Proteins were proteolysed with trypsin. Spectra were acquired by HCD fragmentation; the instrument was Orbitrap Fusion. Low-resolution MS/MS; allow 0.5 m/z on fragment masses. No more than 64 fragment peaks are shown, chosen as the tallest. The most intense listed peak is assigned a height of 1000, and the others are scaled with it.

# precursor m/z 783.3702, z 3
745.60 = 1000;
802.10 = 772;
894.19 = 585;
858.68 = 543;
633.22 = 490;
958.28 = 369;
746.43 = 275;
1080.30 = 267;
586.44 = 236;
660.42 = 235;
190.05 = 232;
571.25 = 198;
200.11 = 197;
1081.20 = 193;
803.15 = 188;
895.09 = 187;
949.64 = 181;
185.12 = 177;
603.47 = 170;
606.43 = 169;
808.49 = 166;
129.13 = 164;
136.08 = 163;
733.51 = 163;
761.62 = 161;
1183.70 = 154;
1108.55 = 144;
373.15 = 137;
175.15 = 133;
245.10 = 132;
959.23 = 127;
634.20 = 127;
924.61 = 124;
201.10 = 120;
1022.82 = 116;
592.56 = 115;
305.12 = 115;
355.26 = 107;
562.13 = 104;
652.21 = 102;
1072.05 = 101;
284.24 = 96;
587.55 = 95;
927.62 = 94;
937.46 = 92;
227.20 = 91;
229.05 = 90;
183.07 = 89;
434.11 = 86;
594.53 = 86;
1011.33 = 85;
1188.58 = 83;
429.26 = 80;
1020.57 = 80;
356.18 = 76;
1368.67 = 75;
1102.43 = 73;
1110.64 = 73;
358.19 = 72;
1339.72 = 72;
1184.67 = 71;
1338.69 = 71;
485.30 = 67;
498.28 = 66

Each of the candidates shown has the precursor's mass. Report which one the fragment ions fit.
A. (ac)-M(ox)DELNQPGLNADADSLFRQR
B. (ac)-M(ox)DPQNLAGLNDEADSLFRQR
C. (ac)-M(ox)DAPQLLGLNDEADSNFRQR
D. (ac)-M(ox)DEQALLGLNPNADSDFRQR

(ac)-M(ox)DEQALLGLNPNADSDFRQR, candidate D.

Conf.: high
Peaks accounted for: 175.15 -> y1, 190.05 -> b1, 305.12 -> b2, 434.11 -> b3, 562.13 -> b4, 594.53 -> y10-18^2, 603.47 -> y10^2, 606.43 -> y4, 633.22 -> b5, 634.20 -> b5 M+1, 660.42 -> y11^2, 745.60 -> y13^2, 802.10 -> y14^2, 808.49 -> y6, 858.68 -> y15^2, 894.19 -> y16^2, 958.28 -> y17^2, 1022.82 -> y18^2, 1080.30 -> y19^2, 1108.55 -> y9, 1188.58 -> y10-17